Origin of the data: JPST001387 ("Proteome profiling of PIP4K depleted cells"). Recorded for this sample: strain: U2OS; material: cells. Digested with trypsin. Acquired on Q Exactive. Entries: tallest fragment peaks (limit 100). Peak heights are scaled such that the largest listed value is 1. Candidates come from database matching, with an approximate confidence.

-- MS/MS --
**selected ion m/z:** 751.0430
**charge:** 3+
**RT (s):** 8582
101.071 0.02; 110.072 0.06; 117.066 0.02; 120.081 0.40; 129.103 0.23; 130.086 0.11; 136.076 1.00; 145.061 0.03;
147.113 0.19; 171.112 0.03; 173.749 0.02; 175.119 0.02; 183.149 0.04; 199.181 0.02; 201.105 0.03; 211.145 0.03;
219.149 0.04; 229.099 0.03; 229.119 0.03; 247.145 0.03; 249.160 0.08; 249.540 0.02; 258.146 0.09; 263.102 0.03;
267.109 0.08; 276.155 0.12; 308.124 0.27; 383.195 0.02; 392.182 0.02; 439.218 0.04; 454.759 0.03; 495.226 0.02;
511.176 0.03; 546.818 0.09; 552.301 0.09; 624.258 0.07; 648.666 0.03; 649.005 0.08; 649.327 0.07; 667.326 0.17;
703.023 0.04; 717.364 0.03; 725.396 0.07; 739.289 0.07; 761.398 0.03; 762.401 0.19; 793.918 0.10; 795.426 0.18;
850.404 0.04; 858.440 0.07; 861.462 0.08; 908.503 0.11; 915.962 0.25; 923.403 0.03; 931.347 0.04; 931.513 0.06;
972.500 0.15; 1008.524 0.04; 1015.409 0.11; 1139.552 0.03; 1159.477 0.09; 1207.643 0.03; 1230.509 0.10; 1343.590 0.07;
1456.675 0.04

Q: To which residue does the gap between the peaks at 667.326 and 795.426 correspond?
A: Here the gap is 128.100, a match for lysine (K) with its residue mass of 128.095.

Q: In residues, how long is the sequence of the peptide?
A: The peptide has 19 residues.

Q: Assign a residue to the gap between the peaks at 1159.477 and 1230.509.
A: Gap 71.032: alanine (A), residue mass 71.037.

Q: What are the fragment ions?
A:
110.072 imm. H
117.066 a2
129.103 y1-18
130.086 y1-17
136.076 imm. Y
145.061 b2
147.113 y1
229.119 int. ID
258.146 y2-18
267.109 int. EH
276.155 y2
308.124 b3
392.182 int. YID
439.218 y3
454.759 y7^2+
511.176 int. DEHE
546.818 y9^2+
552.301 y4
648.666 y16^3+
649.327 y5-18
667.326 y5
703.023 y17^3+
725.396 y12^2+
793.918 y13^2+
795.426 y6
850.404 b15^2+
858.440 y14^2+
908.503 y7
915.962 y15^2+
972.500 y16^2+
1159.477 b10
1207.643 y10
1230.509 b11
1343.590 b12
1456.675 b13

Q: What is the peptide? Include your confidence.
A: SGYIDEHELDALLKDLYEK, 99%